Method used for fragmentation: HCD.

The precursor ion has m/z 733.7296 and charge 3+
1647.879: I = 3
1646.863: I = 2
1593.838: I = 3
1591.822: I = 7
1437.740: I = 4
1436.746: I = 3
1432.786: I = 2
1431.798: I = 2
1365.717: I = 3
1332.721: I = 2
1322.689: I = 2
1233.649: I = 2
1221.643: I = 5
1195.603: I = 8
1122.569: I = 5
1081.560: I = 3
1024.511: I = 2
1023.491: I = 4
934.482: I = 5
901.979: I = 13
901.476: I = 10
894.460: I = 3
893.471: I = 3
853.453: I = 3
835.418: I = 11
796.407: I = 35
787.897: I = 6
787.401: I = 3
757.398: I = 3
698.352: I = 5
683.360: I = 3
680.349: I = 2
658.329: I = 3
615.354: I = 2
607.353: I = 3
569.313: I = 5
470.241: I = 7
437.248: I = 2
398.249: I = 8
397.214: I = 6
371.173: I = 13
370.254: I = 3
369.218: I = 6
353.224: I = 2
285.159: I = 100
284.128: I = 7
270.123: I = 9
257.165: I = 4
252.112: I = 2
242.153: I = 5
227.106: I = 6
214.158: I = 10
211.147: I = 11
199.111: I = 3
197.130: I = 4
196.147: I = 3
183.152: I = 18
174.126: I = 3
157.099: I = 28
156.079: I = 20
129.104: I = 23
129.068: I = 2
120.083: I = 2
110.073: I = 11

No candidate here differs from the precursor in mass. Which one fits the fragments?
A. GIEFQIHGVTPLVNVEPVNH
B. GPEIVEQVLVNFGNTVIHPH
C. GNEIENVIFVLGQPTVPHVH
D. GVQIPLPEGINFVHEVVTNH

The answer is D.

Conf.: 0.99
Interpreted peaks: 156.079 -> y1, 270.123 -> y2, 371.173 -> y3, 470.241 -> y4, 569.313 -> y5, 698.352 -> y6, 835.418 -> y7, 934.482 -> y8, 1081.560 -> y9, 1195.603 -> y10, 1365.717 -> y12, 683.360 -> y12^2, 1591.822 -> y14, 796.407 -> y14^2, 901.476 -> y16^2, 157.099 -> b2, 285.159 -> b3, 398.249 -> b4, 252.112 -> y2-H2O, 680.349 -> y6-H2O, 787.401 -> y14-H2O^2, 787.897 -> y14-NH3^2, 129.104 -> a2, 257.165 -> a3, 183.152 -> internal IP-CO, 199.111 -> internal PE-CO, 211.147 -> internal IP, 214.158 -> internal QI-CO, 227.106 -> internal PE, 242.153 -> internal QI, 284.128 -> internal PEG, 397.214 -> internal LPEG, 437.248 -> internal PLPE, 607.353 -> internal PLPEGI, 658.329 -> internal PEGINF, 110.073 -> imm. H, 120.083 -> imm. F, 901.979 -> y16^2 isotope